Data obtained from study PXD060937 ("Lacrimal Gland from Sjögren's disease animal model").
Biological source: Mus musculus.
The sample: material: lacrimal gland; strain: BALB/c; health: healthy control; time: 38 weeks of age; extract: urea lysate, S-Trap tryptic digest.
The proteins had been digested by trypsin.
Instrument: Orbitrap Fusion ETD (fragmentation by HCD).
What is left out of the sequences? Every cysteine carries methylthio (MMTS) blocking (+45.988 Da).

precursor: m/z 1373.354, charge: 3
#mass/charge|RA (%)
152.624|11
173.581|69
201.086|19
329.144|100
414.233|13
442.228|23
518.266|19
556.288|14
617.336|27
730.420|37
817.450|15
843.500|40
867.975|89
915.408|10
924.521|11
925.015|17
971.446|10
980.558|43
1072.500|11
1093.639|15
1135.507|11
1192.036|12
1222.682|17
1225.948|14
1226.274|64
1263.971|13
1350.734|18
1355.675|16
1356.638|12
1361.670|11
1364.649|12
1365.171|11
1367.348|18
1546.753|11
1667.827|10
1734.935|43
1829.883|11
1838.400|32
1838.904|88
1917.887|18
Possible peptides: {"AEQLPSSALQGSEQREDQDEALPSSIQELHLLVQNTR at M+1": 0.90}
Calculated monoisotopic mass: 4116.0360 Da | Intensity explained: 69% | Bonds covered: 14 of 36 | Source protein: Rab GTPase-binding effector protein 2 (Rabep2, Q91WG2) | Position in protein: 374-410 | Protein's organism: Mus musculus | Measured neutral mass: 4117.040 Da (M+1 peak) | Stretches of unproven order: A1-E2, P5-Q10, G11-A21, P23-I26, Q34-R37
Labelled peaks:
b2	201.086
b3	329.144
a4	414.233
b4	442.228
y4	518.266
y5	617.336
y6	730.420
y7	843.500
y15++	867.975
y16++	924.521
y16++ M+1	925.015
y8	980.558
y9	1093.639
b21++	1135.507
b22++	1192.036
y10	1222.682
y11	1350.734
prec-NH3+++	1367.348
y27++	1546.753
y15	1734.935
y33-NH3++	1829.883
y33++	1838.400
y33++ M+1	1838.904